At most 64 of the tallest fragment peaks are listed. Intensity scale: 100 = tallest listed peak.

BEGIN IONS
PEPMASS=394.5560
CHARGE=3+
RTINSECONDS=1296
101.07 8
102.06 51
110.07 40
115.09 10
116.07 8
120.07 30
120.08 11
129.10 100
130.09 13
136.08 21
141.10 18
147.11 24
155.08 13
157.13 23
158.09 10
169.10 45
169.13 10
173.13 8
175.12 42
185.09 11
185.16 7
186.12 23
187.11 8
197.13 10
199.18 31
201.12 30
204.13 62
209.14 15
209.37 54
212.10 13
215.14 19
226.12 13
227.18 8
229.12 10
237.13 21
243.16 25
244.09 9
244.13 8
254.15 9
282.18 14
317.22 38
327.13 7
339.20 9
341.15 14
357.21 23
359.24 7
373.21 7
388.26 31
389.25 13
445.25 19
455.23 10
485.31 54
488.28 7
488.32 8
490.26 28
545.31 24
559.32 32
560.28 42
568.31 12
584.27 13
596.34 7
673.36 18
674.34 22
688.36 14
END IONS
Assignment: IKDPNEPAIGK [99%]
Error: +0.8 ppm
Measured neutral mass: 1180.646 Da
Assignments: {"y1-H2O": 129.10, "y2": 204.13, "y5": 485.31, "E immonium": 102.06, "y3": 317.22, "y4": 388.26, "y5++": 243.16, "y1": 147.11, "y2-H2O": 186.12, "b3": 357.21, "internal-PAI": 282.18, "internal-PNE": 341.15, "y1-NH3": 130.09, "b5": 568.31, "internal-KDPN": 455.23, "b3-H2O": 339.20, "y2-NH3": 187.11, "internal-DPN": 327.13, "y6-H2O": 596.34}

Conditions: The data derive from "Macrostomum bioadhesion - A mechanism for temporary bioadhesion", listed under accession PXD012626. In terms of species, the sample is from Macrostomum lignano. Conditions of this sample: strain: DV1; material: tail tissue; extract: deglycosylated. Digestion of the proteins employed trypsin. Data were collected with HCD fragmentation on Q Exactive.